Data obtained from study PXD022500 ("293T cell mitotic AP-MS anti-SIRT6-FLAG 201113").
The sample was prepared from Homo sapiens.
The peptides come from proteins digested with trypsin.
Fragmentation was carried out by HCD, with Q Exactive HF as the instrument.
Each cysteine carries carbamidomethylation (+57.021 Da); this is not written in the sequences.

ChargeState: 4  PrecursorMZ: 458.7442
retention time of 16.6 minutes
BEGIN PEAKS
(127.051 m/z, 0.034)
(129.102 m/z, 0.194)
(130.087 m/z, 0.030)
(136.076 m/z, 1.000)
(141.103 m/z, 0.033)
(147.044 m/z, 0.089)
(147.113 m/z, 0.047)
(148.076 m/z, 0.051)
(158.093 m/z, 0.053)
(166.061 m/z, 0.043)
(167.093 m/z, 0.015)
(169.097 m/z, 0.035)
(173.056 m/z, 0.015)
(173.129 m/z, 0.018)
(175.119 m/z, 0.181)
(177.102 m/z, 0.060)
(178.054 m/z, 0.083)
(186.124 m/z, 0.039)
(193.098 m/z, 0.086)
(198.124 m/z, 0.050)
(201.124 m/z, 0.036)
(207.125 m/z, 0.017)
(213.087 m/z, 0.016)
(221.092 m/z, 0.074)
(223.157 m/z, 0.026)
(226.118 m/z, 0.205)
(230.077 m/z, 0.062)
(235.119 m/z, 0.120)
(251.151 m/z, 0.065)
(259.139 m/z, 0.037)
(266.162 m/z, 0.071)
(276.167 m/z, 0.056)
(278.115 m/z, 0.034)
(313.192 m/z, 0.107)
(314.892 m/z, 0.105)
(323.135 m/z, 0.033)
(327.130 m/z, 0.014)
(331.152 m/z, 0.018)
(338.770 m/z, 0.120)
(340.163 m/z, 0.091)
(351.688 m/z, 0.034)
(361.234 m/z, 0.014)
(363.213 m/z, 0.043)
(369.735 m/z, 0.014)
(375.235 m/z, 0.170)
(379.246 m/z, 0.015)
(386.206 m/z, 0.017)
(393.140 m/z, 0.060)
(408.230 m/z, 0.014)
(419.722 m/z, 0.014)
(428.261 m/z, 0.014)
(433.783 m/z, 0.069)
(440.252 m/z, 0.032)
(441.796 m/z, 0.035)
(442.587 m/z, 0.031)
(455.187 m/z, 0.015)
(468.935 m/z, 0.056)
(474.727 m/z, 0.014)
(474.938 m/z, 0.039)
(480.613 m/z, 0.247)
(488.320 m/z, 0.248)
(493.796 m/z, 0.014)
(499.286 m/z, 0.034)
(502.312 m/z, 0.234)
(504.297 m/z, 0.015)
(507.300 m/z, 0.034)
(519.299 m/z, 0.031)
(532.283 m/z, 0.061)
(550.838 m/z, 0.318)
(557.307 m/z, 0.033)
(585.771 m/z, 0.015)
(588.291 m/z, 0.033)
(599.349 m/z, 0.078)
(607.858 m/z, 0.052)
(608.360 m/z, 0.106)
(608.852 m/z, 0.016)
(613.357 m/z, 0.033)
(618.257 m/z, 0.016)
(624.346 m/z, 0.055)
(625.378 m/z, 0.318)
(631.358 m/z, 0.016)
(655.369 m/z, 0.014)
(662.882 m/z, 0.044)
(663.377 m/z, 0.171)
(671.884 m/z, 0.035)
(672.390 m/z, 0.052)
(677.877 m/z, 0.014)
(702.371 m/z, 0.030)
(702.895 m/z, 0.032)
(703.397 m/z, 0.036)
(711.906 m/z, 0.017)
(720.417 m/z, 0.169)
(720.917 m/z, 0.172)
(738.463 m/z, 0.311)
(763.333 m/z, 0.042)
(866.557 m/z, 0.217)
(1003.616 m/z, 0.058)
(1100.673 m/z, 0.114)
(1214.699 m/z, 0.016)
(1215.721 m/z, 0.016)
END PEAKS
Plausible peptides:
* YGGDPQNPHKLHIVTR | 99%
Mods: none; Precursor error: -0.7 ppm; Intensity explained: 75%; Species: Homo sapiens; Neutral mass: 1830.948 Da; Order not shown by the fragments: Y1-G2
Explained peaks: 136.076 is imm(Y) | 158.093 is y1-NH3 | 173.056 is internal GD | 173.129 is internal VT-CO | 175.119 is y1 | 193.098 is a2 | 198.124 is internal PQ-CO | 201.124 is internal VT | 207.125 is internal PH-CO | 213.087 is internal DP | 221.092 is b2 | 223.157 is internal LH-CO | 226.118 is internal PQ | 230.077 is internal GGD | 235.119 is internal PH | 251.151 is internal LH | 259.139 is y2-NH3 | 266.162 is internal HK | 276.167 is y2 | 278.115 is b3 | 313.192 is y5^2 | 327.130 is internal GGDP | 340.163 is internal PQN | 363.213 is internal PHK | 369.735 is y6^2 | 375.235 is y3 | 379.246 is internal HKL | 393.140 is b4 | 433.783 is y7^2 | 455.187 is internal DPQN | 480.613 is y12^3 | 488.320 is y4 | 493.796 is y8-NH3^2 | 502.312 is y8^2 | 550.838 is y9^2 | 599.349 is y10-NH3^2 | 607.858 is y10^2 | 613.357 is internal PHKLH | 618.257 is b6 | 625.378 is y5 | 662.882 is y11-H2O^2 | 663.377 is y11-NH3^2 | 671.884 is y11^2 | 672.390 is y11^2 isotope | 702.371 is internal PQNPHK | 711.906 is y12-NH3^2 | 720.417 is y12^2 | 720.917 is y12^2 isotope | 738.463 is y6 | 866.557 is y7 | 1003.616 is y8 | 1100.673 is y9